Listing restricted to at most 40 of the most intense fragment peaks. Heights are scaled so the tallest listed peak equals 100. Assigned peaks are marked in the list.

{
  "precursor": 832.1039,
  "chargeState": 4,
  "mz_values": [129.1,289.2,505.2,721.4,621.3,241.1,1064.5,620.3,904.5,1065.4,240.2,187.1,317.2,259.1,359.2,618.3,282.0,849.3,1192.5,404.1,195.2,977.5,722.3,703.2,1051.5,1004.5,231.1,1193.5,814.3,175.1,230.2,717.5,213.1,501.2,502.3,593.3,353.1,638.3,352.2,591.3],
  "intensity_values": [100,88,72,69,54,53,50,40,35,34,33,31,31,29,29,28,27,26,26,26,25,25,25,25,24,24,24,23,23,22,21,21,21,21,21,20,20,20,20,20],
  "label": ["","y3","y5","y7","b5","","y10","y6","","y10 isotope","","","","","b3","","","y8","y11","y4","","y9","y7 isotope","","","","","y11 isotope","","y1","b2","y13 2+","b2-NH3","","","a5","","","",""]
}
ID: TKEYVS(ph)NDATQSDDEEKLQSQQTDTDGGR - 40%; else TKEYVSNDATQS(ph)DDEEKLQSQQTDTDGGR - 30%; else TKEYVSNDAT(ph)QSDDEEKLQSQQTDTDGGR - 30%
Positional isomers that this scan does not fully resolve.
Source protein: WD repeat-containing protein 44 (Wdr44, Q6NVE8); Location: 394-422; Neutral mass: 3324.386 Da

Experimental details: Organism: Mus musculus. The sample: material: spinal cord lysate; extract: SDS-PAGE gel slice, in-gel trypsin digest. Acquisition was done on Orbitrap Fusion Lumos. Low-resolution MS/MS; allow 0.5 m/z on fragment masses.